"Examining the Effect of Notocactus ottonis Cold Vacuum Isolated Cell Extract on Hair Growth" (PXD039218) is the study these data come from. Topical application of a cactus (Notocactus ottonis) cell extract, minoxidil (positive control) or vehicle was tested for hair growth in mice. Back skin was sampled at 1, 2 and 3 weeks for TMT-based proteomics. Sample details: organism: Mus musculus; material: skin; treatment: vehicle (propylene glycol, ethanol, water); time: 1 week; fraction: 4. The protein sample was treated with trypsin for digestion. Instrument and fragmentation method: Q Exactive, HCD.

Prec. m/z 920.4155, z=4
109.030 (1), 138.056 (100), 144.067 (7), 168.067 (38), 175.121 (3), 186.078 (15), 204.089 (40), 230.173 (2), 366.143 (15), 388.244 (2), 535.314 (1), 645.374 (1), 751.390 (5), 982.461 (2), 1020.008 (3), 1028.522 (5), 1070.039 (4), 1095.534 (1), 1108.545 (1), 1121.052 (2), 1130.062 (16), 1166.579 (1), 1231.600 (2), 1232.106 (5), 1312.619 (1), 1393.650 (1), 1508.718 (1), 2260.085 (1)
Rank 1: (+229.16)-GTFTDC(+57.02)ALANMTQQIR, glycosylated (about 1623 Da of glycan, composition uncertain)
Confidence in the match: 0.90
Neutral mass: 3677.633 Da
Peaks accounted for:
109.030 1 unassigned
138.056 100 HexNAc fragment
144.067 7 HexNAc fragment
168.067 38 HexNAc-2H2O
175.121 3 y1
186.078 15 HexNAc-H2O
204.089 40 HexNAc
230.173 2 intact tag
366.143 15 HexHexNAc
388.244 2 b2
535.314 1 b3
645.374 1 y5
751.390 5 b5
982.461 2 b7
1020.008 3 unassigned
1028.522 5 Y0^2
1070.039 4 unassigned
1095.534 1 unassigned
1108.545 1 unassigned
1121.052 2 unassigned
1130.062 16 Y1^2
1166.579 1 b9
1231.600 2 Y2^2
1232.106 5 Y2^2 M+1
1312.619 1 unassigned
1393.650 1 b11-H2O
1508.718 1 unassigned
2260.085 1 unassigned